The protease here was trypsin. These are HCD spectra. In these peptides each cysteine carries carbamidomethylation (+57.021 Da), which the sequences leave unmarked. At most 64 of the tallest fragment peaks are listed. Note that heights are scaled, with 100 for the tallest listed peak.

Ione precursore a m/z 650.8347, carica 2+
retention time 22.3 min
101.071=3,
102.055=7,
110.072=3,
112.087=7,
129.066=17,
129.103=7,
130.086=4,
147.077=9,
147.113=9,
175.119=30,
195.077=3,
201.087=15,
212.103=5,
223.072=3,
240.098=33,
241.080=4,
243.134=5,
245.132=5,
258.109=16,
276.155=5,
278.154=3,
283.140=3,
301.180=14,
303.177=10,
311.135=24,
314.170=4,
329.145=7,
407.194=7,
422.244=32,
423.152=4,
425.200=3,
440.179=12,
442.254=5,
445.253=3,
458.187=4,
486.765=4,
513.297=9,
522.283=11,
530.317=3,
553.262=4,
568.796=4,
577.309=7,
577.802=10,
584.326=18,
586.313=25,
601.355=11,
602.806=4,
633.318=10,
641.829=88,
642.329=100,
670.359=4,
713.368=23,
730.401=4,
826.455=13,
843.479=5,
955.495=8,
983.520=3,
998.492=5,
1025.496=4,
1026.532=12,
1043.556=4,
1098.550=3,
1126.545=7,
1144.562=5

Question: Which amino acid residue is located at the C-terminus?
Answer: R, arginine.

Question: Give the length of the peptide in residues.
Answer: 11 residues long.

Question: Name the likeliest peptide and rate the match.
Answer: EQAELEAARQR 0.99

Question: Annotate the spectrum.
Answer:
| m/z | ion |
|---|---|
| 101.071 | imm. Q |
| 102.055 | a1 |
| 112.087 | imm. R-NH3 |
| 175.119 | y1 |
| 201.087 | internal AE |
| 240.098 | b2-H2O |
| 241.080 | b2-NH3 |
| 243.134 | internal EL |
| 258.109 | b2 |
| 301.180 | y5²⁺ |
| 303.177 | y2 |
| 311.135 | b3-H2O |
| 314.170 | internal AEL |
| 329.145 | b3 |
| 422.244 | y7²⁺ |
| 440.179 | b4-H2O |
| 442.254 | y3-NH3 |
| 458.187 | b4 |
| 486.765 | y8²⁺ |
| 522.283 | y9²⁺ |
| 530.317 | y4 |
| 553.262 | b5-H2O |
| 577.309 | y10-H2O²⁺ |
| 577.802 | y10-NH3²⁺ |
| 584.326 | y5-NH3 |
| 586.313 | y10²⁺ |
| 601.355 | y5 |
| 641.829 | precursor-H2O²⁺ |
| 642.329 | precursor-H2O²⁺ isotope |
| 713.368 | y6-NH3 |
| 730.401 | y6 |
| 826.455 | y7-NH3 |
| 843.479 | y7 |
| 955.495 | y8-NH3 |
| 998.492 | b9 |
| 1026.532 | y9-NH3 |
| 1043.556 | y9 |
| 1098.550 | a10 |
| 1126.545 | b10 |

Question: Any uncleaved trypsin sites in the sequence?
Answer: 1, located after R9.

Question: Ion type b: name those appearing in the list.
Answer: b2, b3, b4, b9 and b10.

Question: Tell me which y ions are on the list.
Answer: y1, y2, y4, y5, y6, y7, y8, y9 and y10.

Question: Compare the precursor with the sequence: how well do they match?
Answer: Theory gives m/z 650.8338; the error is then +1.3 ppm.